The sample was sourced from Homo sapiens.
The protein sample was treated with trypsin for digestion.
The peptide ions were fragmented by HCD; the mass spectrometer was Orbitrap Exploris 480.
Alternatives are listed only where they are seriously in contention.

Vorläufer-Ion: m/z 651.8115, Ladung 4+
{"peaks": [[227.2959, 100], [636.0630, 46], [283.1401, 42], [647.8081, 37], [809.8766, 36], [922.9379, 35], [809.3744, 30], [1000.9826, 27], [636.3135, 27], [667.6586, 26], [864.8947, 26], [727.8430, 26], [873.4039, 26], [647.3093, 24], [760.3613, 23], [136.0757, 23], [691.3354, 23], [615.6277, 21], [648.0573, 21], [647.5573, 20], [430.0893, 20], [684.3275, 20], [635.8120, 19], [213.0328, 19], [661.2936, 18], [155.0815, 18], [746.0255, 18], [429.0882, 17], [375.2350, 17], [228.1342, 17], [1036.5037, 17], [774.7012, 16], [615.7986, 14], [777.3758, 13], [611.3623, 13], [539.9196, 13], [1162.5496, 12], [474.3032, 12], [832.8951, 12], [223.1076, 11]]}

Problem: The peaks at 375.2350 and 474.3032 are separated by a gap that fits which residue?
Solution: Measured gap 99.0682 versus residue mass 99.0684: a match to valine (V).

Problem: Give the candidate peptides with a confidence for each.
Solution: PGQSYAGVVQYSHSQM(ox)QEHVSLR
Confidence: confident, 99%
Lower-ranked matches: none

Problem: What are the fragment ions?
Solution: 636.06 = parent-CH4SO++++ iso1 | 283.14 = b3+ | 647.81 = parent-NH3++++ iso1 | 809.88 = y13++ iso1 | 922.94 = y15++ | 809.37 = y13++ | 1000.98 = y17++ | 636.31 = parent-CH4SO++++ iso2 | 667.66 = y17+++ | 864.89 = y14-NH3++ | 727.84 = y12++ | 873.40 = y14++ | 647.31 = parent-H2O++++ | 760.36 = b8+ | 136.08 = immonium Y | 691.34 = y18+++ | 615.63 = y15+++ | 648.06 = parent-NH3++++ iso2 | 647.56 = parent-NH3++++ | 684.33 = y11++ | 635.81 = parent-CH4SO++++ | 661.29 = b7+ | 155.08 = b2+ | 375.24 = y3+ | 228.13 = VQ internal | 1036.50 = y18++ | 774.70 = y20+++ | 615.80 = y10++ | 777.38 = y13-CH4SO++ | 611.36 = y5+ | 539.92 = y13+++ | 474.30 = y4+

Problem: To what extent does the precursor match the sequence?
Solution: Using the theoretical m/z of 651.8119, one obtains an error of -0.7 ppm.

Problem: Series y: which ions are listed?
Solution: y3, y4, y5, y10, y11, y12, y13, y14, y15, y17, y18 and y20.

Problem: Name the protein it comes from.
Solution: Collagen alpha-1(VI) chain (COL6A1, P12109), residues 655 to 677.